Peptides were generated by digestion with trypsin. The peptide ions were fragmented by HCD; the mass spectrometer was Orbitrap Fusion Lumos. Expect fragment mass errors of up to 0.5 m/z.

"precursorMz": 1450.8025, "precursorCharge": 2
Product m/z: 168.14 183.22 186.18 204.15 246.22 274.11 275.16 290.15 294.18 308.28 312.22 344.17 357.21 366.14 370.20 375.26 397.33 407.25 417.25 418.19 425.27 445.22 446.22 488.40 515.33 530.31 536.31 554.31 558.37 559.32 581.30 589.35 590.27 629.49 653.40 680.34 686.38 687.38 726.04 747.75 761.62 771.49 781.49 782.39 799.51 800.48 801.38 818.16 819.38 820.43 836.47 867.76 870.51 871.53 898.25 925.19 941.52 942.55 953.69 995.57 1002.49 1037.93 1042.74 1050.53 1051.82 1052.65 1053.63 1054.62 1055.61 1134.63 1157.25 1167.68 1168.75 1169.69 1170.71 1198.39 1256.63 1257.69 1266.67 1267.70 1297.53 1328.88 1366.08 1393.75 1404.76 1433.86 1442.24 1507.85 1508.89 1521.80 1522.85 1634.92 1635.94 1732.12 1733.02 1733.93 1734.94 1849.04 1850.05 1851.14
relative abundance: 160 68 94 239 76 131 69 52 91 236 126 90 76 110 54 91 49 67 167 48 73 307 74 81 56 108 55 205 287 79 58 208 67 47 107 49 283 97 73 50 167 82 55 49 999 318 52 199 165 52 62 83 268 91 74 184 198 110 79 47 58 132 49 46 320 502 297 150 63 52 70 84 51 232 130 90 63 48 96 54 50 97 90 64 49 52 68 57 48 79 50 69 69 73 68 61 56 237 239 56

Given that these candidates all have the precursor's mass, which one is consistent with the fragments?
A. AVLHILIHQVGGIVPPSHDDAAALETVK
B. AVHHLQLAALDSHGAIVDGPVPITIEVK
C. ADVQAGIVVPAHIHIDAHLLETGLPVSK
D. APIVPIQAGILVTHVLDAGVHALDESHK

The answer is B. Looking at matched b and y ions, we get 9 for A, 36 for B, 4 for C and 3 for D.

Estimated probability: 99%
Matched peaks: 246.22 -> y2, 290.15 -> b3-18, 308.28 -> b3, 357.21 -> y3-18, 375.26 -> y3, 417.25 -> a4, 445.22 -> b4, 446.22 -> b4 isotope, 488.40 -> y4, 530.31 -> a5, 558.37 -> b5, 559.32 -> b5 isotope, 589.35 -> y5, 590.27 -> y5 isotope, 686.38 -> b6, 687.38 -> b6 isotope, 761.62 -> b15(2+), 771.49 -> a7, 799.51 -> y7 or b7, 818.16 -> b16(2+), 867.76 -> b17(2+), 870.51 -> b8, 871.53 -> b8 isotope, 925.19 -> b18(2+), 941.52 -> b9, 942.55 -> b9 isotope, 995.57 -> y9, 1051.82 -> y21(2+) or b21(2+), 1052.65 -> y10, 1053.63 -> y10 isotope, 1054.62 -> b10, 1055.61 -> b10 isotope, 1167.68 -> y11, 1168.75 -> y11 isotope, 1169.69 -> b11, 1170.71 -> b11 isotope, 1256.63 -> b12, 1257.69 -> b12 isotope, 1266.67 -> y12, 1267.70 -> y12 isotope, 1366.08 -> y26(2+), 1393.75 -> b13, 1507.85 -> y15, 1508.89 -> y15 isotope, 1521.80 -> b15, 1522.85 -> b15 isotope, 1634.92 -> b16, 1635.94 -> b16 isotope, 1732.12 -> y17, 1733.02 -> y17 isotope, 1733.93 -> b17, 1734.94 -> b17 isotope, 1849.04 -> b18, 1850.05 -> b18 isotope